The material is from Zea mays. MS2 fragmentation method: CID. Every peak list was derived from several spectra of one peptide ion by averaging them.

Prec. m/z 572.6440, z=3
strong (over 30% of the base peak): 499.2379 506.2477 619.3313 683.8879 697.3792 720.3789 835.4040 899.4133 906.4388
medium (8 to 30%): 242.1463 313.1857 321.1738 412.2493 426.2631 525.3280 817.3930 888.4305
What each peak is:
242.15  b3
313.19  b4
321.17  y3
412.25  b5
506.25  y5
525.33  b6
619.33  y6
697.38  b8
720.38  y7
817.39  y8-H2O
835.40  y8
888.43  y9-H2O
906.44  y9
Candidate: AAVAVLGDLADTLGQSSK
Assignment confidence: almost certain, 99%
Modified residues: none
Theoretical neutral mass: 1714.9101 Da